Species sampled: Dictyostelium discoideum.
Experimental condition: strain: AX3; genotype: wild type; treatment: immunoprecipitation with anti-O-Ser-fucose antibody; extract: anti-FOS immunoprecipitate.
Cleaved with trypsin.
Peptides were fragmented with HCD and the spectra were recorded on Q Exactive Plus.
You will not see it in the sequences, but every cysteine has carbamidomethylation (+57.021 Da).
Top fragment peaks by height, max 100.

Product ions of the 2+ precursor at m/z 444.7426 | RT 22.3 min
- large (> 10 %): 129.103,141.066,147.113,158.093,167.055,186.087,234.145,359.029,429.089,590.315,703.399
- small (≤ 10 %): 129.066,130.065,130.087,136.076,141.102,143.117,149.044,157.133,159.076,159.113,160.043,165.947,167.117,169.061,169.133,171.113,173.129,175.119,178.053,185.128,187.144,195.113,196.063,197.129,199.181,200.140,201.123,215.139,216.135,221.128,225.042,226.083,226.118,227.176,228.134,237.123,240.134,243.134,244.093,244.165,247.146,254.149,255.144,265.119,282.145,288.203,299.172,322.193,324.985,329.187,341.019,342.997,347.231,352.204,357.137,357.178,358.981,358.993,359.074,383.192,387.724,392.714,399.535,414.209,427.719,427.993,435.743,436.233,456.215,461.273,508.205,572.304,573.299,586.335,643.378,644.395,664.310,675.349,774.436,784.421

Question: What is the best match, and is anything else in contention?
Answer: NALENLSK
Match probability: 0.99

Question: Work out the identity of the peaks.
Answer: {"y1": 147.113, "y2": 234.145, "y3": 347.231, "y4": 461.273, "y5": 590.315, "y6": 703.399, "y6^2+": 352.204, "y7": 774.436, "y7^2+": 387.724, "b2": 186.087, "b3": 299.172, "y1-H2O": 129.103, "y1-NH3": 130.087, "y2-H2O": 216.135, "y5-H2O": 572.304, "b2-NH3": 169.061, "b3-NH3": 282.145, "a2": 158.093, "prec-H2O^2+": 435.743, "prec-NH3^2+": 436.233, "internal LEN": 357.178}

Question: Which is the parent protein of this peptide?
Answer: 26S proteasome non-ATPase regulatory subunit 4 (psmD4, Q553E0), residues 330 to 337.